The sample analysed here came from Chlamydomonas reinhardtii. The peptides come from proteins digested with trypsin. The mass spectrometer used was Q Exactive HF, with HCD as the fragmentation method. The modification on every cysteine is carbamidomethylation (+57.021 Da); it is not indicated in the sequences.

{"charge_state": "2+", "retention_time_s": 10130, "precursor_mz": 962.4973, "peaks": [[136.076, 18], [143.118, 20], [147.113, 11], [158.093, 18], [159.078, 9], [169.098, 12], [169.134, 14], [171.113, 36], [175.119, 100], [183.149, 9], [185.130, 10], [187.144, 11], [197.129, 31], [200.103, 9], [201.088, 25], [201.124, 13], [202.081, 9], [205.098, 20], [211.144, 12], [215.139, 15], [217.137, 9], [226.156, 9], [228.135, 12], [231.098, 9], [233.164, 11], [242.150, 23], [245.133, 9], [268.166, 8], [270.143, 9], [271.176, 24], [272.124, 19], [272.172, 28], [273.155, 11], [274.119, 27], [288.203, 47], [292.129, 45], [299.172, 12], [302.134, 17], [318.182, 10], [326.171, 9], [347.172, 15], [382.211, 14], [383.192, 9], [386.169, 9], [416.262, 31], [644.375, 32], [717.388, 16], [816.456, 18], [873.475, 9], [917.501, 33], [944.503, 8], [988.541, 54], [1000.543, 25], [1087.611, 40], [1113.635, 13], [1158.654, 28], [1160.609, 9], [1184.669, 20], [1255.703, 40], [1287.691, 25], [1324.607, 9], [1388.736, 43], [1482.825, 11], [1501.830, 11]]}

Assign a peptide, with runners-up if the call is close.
{"FGSMLTEAVATVSGGVELR": "99%"}

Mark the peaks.
143.118	internal AV-CO
158.093	y1-NH3
171.113	internal AV
175.119	y1
187.144	internal LT-CO
197.129	internal LT-H2O
201.088	internal EA
201.124	internal TV
202.081	internal SGG
205.098	b2
215.139	internal LT
217.137	internal ML-CO
231.098	internal TE
242.150	internal AVA
245.133	internal ML
271.176	y2-NH3
274.119	b3-H2O
288.203	y2
292.129	b3
302.134	internal TEA
717.388	y7
816.456	y8
917.501	y9
988.541	y10
1087.611	y11
1158.654	y12
1287.691	y13
1388.736	y14
1501.830	y15

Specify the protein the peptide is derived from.
AAA+ ATPase domain-containing protein (CHLRE_11g476050v5, A0A2K3D8D3), residues 155 to 173.